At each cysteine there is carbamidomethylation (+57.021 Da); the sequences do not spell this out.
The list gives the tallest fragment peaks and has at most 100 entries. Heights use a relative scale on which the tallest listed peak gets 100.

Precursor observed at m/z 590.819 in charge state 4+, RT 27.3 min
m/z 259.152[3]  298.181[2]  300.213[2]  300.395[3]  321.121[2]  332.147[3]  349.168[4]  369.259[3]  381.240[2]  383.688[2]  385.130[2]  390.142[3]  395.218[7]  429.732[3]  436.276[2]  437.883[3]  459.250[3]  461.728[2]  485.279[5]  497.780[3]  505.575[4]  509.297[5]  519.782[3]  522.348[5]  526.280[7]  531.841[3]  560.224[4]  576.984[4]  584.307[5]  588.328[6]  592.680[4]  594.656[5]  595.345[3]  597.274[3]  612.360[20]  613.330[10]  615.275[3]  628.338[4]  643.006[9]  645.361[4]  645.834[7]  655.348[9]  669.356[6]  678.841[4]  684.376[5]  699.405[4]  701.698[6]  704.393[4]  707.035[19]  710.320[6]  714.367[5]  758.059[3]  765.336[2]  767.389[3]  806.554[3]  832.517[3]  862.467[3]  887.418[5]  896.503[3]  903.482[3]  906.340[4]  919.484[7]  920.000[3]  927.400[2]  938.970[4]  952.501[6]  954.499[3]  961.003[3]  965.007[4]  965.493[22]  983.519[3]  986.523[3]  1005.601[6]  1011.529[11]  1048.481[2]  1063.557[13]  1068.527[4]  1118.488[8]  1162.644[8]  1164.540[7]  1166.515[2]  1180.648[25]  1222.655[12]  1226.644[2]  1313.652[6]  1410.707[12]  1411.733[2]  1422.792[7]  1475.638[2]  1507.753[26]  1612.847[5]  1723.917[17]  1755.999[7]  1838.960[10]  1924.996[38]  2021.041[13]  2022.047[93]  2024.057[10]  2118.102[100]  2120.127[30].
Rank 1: VAAPPSGGPGFLSIERPDSRPPR
Chance of being right: 85%
Also possible: anything else (prob. 15%)
Elemental formula: C104H166N32O31; Calculated monoisotopic mass: 2359.2397 Da; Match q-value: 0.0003; Residues the ladder does not order: V1-A3, P9-F11, I14-D18, S19-R23
Annotation: 2022.05 is y19+; 1925.00 is y18+; 612.36 is y5+; 707.04 is y20+++; 1723.92 is y15+; 1222.66 is y10+; 1011.53 is y19++; 613.33 is y17+++; 655.35 is y11++; 919.48 is y17++; 1422.79 is y12+; 862.47 is y15++; 954.50 is y18-NH3++

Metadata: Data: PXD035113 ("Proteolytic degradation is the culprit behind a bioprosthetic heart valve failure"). The sample was sourced from Homo sapiens. Leaflet tissue homogenised in T-PER with protease inhibitors, acetone precipitation, urea, DTT/iodoacetamide, trypsin digestion, C18 ZipTip desalting; nanoUHPLC C18 (Bruker Fifteen column), timsTOF Pro DDA-PASEF, positive mode. The peptides result from digestion with trypsin.